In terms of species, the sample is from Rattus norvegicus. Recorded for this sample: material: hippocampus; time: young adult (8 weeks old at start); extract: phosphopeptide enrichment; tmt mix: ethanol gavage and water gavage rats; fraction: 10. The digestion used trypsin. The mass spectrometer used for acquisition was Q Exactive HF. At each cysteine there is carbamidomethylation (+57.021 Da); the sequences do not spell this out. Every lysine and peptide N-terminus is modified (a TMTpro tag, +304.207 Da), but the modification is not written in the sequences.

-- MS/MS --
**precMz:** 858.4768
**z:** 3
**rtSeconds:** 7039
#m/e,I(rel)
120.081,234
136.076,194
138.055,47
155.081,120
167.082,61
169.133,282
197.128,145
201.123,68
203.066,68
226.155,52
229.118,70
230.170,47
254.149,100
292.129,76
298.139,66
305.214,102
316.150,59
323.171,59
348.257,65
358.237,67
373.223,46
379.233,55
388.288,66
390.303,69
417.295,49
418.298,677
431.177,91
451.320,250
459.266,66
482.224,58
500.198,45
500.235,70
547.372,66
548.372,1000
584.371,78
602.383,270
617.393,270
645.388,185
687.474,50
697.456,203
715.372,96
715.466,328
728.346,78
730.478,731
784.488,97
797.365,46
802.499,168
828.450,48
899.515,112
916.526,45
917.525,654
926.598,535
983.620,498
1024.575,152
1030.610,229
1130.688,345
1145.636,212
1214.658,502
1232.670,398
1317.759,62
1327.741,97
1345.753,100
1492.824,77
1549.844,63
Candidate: LPSISDLDSIFGPVLS(ph)PK (0.99)
Mods: phosphorylation on S16
Theoretical neutral mass: 2572.4051 Da
Error: +1.4 ppm
Bonds covered: 15 of 17
Order not fixed by the main ion series: P2-S3, P13-V14
Explained peaks: 548.37: y2, 730.48: y4-H3PO4, 418.30: b1, 917.53: b6, 926.60: y6-H3PO4, 1214.66: b9-H2O, 983.62: y7-H3PO4, 1232.67: b9, 1130.69: y8-H3PO4, 715.47: b4, 169.13: int(PV-CO), 602.38: b3, 617.39: y3-H3PO4, 451.32: y1, 120.08: imm F, 1030.61: b7, 1145.64: b8, 697.46: b4-H2O, 802.50: b5, 1024.58: y6, 197.13: int(PV), 155.08: int(GP), 899.52: b6-H2O, 305.21: cleaved tag, 1345.75: b10, 254.15: int(GPV), 784.49: b5-H2O, 1327.74: b10-H2O, 715.37: y3, 431.18: int(SDLD), 584.37: b3-H2O, 1492.82: b11, 229.12: int(DL), 500.24: int(PSISD), 390.30: a1, 201.12: int(SI), 203.07: int(SD), 298.14: int(ISD-H2O), 1549.84: b12, 1317.76: a10, 316.15: int(ISD), 687.47: a4, 828.45: y4